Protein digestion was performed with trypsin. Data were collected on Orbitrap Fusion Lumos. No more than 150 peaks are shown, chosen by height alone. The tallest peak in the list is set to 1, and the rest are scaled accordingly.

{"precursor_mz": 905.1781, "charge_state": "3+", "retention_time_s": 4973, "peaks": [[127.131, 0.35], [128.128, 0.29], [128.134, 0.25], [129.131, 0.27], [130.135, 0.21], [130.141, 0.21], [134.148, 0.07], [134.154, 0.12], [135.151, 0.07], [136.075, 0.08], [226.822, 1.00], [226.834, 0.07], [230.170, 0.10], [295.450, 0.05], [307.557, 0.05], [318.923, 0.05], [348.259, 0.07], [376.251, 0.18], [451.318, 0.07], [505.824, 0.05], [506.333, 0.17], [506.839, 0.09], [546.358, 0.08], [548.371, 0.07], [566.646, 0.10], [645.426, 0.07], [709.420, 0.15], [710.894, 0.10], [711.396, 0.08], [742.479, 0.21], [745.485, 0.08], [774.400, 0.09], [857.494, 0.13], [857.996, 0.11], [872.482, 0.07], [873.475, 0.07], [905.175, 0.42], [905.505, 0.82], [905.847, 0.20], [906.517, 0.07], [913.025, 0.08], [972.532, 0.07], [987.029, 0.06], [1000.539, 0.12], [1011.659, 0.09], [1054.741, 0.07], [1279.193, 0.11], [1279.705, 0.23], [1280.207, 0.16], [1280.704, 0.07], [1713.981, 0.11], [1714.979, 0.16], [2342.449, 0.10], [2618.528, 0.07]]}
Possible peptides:
1) (tmtpro)-ALGYYQPTIEFDLRPPPK(tmtpro) (99%)
PTMs: a TMTpro tag on the N-terminus and a TMTpro tag on K18
Theoretical neutral mass: 2712.5136 Da
Error: -0.4 ppm
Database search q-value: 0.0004
Neutral mass: 2712.512 Da
Order not fixed by the main ion series: L2-G3, P7-D12, L13-R14
Annotated peaks: 127.131 = reporter | 128.128 = reporter | 128.134 = reporter | 129.131 = reporter | 130.135 = reporter | 130.141 = reporter | 134.148 = reporter | 134.154 = reporter | 135.151 = reporter | 136.075 = imm Y | 348.259 = a1 | 376.251 = b1 | 451.318 = y1 | 506.333 = y6^2 | 506.839 = y6^2 13C | 546.358 = b3 | 548.371 = y2 | 645.426 = y3 | 709.420 = b4 | 742.479 = y4 | 857.494 = y12^2 | 857.996 = y12^2 13C | 872.482 = b5 | 905.175 = p^3 | 905.505 = p^3 13C | 905.847 = p^3 13C2 | 1000.539 = b6 | 1011.659 = y6 | 1713.981 = y12 | 1714.979 = y12 13C